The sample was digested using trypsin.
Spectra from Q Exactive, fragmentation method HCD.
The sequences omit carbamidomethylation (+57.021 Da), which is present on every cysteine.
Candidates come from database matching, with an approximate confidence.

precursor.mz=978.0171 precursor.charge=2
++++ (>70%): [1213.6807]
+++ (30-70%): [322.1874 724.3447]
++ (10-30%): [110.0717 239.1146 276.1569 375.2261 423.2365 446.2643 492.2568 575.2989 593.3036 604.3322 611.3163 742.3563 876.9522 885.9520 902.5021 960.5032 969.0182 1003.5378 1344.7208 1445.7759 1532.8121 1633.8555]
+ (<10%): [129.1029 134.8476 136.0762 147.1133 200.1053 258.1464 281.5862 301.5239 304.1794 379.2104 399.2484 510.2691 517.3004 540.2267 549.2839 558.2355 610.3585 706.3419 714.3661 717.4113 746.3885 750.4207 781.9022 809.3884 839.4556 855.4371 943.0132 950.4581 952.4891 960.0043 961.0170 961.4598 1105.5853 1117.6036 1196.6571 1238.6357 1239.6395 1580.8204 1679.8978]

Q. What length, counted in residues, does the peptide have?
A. Number of residues: 19.

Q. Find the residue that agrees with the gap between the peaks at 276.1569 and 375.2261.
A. Delta = 99.0692; match: valine (V) (residue mass 99.0684).

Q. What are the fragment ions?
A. y1 (147.1133) | y2 (276.1569) | y3 (375.2261) | y4 (446.2643) | y5 (517.3004) | y6 (604.3322) | y7 (717.4113) | y9 (902.5021) | y10 (1003.5378) | y12 (1213.6807) | y13 (1344.7208) | y14 (1445.7759) | y15 (1532.8121) | y16 (1633.8555) | y17^2+ (885.9520) | b3 (322.1874) | b4 (423.2365) | b5 (510.2691) | b6 (611.3163) | b7 (742.3563) | b9 (952.4891) | b12 (1238.6357) | b16 (1580.8204) | b17 (1679.8978) | y1-18 (129.1029) | y2-18 (258.1464) | y12-17 (1196.6571) | y17-18^2+ (876.9522) | b3-18 (304.1794) | b5-18 (492.2568) | b6-18 (593.3036) | b7-18 (724.3447) | b15-18^2+ (746.3885) | b16-18^2+ (781.9022) | a7 (714.3661) | prec-18^2+ (969.0182) | int. HT (239.1146) | int. PITGQL (610.3585) | H immonium (110.0717) | b12 13C (1239.6395)

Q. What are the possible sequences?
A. ALHTSTMPITGQLSAAVEK
Reliability: 0.99

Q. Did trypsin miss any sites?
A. No missed sites.

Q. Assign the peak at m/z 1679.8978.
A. m/z: 1679.8978 | Ion: b17 | Description: the first 17 residues (ALHTSTMPITGQLSAAV), charge 1+

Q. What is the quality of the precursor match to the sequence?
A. Theoretical m/z 978.0170; mass error +0.1 ppm.

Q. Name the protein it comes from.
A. Methyl-CpG-binding domain protein 3 (MBD3, O95983, Homo sapiens), residues 184 to 202; the same sequence is also encoded elsewhere (other genes: 4).